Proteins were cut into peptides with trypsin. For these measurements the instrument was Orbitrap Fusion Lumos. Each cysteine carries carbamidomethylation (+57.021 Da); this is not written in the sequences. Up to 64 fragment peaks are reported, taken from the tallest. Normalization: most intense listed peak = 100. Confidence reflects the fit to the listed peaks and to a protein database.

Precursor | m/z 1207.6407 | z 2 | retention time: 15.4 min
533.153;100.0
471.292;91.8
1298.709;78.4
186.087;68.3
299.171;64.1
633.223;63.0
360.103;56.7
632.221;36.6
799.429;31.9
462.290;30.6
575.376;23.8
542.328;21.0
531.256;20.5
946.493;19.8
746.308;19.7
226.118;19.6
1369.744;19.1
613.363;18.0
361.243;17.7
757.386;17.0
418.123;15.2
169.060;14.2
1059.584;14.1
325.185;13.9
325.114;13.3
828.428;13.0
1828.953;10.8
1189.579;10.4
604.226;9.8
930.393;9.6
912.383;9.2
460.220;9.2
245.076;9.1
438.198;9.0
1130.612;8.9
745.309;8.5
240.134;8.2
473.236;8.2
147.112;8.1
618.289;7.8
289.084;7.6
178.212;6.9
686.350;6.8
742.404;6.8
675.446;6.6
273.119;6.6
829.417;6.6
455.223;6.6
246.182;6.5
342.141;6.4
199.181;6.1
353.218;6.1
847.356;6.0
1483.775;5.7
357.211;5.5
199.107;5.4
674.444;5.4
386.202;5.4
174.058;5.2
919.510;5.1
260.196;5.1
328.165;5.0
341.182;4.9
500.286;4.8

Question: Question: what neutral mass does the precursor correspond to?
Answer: M = (m/z − 1.00728) × 2 = 2413.267 Da.

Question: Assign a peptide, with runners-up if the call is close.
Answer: {"GQLISSPTFNAPAALFGEAAPQVK": 0.99}

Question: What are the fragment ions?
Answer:
m/z 147.112: y1
m/z 169.060: b2-NH3
m/z 186.087: b2
m/z 199.107: internal PT
m/z 226.118: internal PQ
m/z 240.134: internal APA
m/z 246.182: y2
m/z 299.171: b3
m/z 325.185: internal PQV
m/z 353.218: internal PAAL
m/z 357.211: y3-NH3
m/z 460.220: internal PTFN
m/z 471.292: y4
m/z 500.286: internal PAALF
m/z 531.256: internal PTFNA
m/z 542.328: y5
m/z 613.363: y6
m/z 742.404: y7
m/z 799.429: y8
m/z 946.493: y9
m/z 1059.584: y10
m/z 1130.612: y11
m/z 1298.709: y13
m/z 1369.744: y14
m/z 1483.775: y15
m/z 1828.953: y18

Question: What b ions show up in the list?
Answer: b2 and b3.

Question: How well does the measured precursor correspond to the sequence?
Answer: m/z (calc) = 1207.6394; error = +1.1 ppm.

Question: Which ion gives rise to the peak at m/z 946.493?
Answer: The signal at m/z 946.493 corresponds to y9, namely the last 9 residues (FGEAAPQVK), charge 1+.

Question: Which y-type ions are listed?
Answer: y1, y2, y4, y5, y6, y7, y8, y9, y10, y11, y13, y14, y15 and y18.